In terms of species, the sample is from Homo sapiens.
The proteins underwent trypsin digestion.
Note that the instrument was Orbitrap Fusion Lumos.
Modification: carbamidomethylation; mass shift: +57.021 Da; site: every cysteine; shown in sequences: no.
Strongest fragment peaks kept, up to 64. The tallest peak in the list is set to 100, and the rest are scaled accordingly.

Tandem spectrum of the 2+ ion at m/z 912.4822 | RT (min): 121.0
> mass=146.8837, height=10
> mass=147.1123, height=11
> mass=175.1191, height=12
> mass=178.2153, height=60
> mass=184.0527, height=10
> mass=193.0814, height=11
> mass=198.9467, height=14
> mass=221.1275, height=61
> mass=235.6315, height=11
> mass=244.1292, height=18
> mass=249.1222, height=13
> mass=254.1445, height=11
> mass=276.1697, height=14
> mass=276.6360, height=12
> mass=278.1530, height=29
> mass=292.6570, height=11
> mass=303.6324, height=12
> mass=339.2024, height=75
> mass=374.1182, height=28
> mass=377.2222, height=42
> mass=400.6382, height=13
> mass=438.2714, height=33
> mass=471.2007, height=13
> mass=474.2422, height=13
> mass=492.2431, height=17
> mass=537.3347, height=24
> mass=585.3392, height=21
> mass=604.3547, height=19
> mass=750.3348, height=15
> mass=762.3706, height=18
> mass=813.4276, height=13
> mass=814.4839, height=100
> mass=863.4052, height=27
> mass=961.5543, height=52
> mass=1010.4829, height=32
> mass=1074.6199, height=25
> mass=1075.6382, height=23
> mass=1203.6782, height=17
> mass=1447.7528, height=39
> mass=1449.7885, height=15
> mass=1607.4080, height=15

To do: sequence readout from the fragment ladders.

The precursor, m/z 912.4822 with charge state 2+, has neutral mass 1822.950 Da.

y ions: C-terminus first, starting mass water plus a proton (19.018):
y1 147.1123: +128.0945 = K
y2 278.1530: +131.0407 = M
y(n) 604.3547: +326.2017 = an open gap
y(n) 814.4839: +210.1292 = a gap consistent with L/I + P
y(n) 961.5543: +147.0704 = F
y(n) 1074.6199: +113.0656 = L/I
y(n) 1203.6782: +129.0583 = E
How far from the last y ion to MH+? 620.28 = an open gap

Reading from the N-terminal end, the b series starts at a proton (1.007):
b2 249.1222: +248.1149 = a gap consistent with F + T
b3 377.2222: +128.1000 = K
b4 492.2431: +115.0209 = D
b6 750.3348: +258.0917 = possibly E + E
b7 863.4052: +113.0704 = L/I
b8 1010.4829: +147.0777 = F
b(n) 1447.7528: +437.2699 = an open gap
From: last b ion; to: whole peptide (MH+ - H2O); difference: 358.19 = an open gap

Joining the ladders at b 492.2431 and y 1203.6782: 129.04 = E
Joining the ladders at b 1447.7528 and y 604.3547: 227.14 = a gap consistent with A + R, or L/I + N, or Q + V
Joining the ladders at b 1447.7528 and y 278.1530: 99.06 = V

These steps get as far as <gap 248.1149>KDEELF<gap 210.1292><gap 227.14>VMK, leaving the gaps open. Any L could be I.

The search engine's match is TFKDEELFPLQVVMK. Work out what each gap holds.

TF weighs 248.116, for the gap of 248.1149.
PL weighs 210.137, for the gap of 210.1292.
QV weighs 227.127, for the gap of 227.14.
Peptide mass: 1822.954 Da (calculated).

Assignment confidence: very strong
What each peak is:
147.1123 y1
221.1275 a2
244.1292 internal-KD
249.1222 b2
276.1697 internal-FK
278.1530 y2
339.2024 internal-PLQ
374.1182 internal-DEE
377.2222 b3
438.2714 internal-PLQV
474.2422 b4-H2O
492.2431 b4
537.3347 internal-PLQVV
604.3547 y5
750.3348 b6
814.4839 y7
863.4052 b7
961.5543 y8
1010.4829 b8
1074.6199 y9
1203.6782 y10
1447.7528 b12